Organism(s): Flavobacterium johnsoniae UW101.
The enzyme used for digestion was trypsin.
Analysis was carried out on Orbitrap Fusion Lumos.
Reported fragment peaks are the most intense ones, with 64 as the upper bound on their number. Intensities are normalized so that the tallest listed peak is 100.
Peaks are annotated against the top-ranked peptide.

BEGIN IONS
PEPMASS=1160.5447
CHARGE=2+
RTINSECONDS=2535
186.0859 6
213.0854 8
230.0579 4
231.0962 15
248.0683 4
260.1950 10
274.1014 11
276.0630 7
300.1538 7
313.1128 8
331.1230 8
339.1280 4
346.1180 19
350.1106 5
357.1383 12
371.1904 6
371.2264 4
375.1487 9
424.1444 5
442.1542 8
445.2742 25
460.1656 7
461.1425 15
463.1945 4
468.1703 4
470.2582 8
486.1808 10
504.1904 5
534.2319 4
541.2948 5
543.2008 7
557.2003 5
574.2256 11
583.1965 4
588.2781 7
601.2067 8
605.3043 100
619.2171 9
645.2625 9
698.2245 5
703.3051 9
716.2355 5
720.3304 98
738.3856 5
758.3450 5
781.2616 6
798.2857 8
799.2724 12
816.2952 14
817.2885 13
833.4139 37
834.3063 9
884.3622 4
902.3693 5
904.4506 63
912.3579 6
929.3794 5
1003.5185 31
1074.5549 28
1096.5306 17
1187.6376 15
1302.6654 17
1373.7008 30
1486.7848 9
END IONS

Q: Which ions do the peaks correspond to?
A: 260.1950 (y2 +IK), 445.2742 (y4 +GQ), 605.3043 (y5 +C[+57.0215]), 720.3304 (y6 +N[+0.9840]), 833.4139 (y7 +L), 904.4506 (y8 +A), 1003.5185 (y9 +V), 1074.5549 (y10 +A), 1187.6376 (y11 +L), 1302.6654 (y12 +D), 1373.7008 (y13 +A), 1486.7848 (y14 +I), 274.1014 (b3 +SGE), 375.1487 (b4 +T), 504.1904 (b5 +E), 619.2171 (b6 +D), 834.3063 (b8 +NT), 371.2264 (y3-NH3), 588.2781 (y5-NH3), 703.3051 (y6-NH3), 357.1383 (b4-H2O), 486.1808 (b5-H2O), 601.2067 (b6-H2O), 716.2355 (b7-NH3), 816.2952 (b8-H2O), 929.3794 (b9-H2O), 186.0859 (internal GQ), 213.0854 (internal ET-H2O), 231.0962 (internal ET), 248.0683 (internal N[+0.9840]C[+57.0215]-CO), 276.0630 (internal N[+0.9840]C[+57.0215]), 300.1538 (internal IAD), 313.1128 (internal DNT-H2O), 331.1230 (internal DNT), 346.1180 (internal C[+57.0215]GQ), 371.1904 (internal ADLA), 460.1656 (internal TEDN), 461.1425 (internal N[+0.9840]C[+57.0215]GQ)

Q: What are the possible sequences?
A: SGETEDNTIADLAVALN[+0.9840]C[+57.0215]GQIK, very high

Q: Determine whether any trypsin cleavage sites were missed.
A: Count: 0.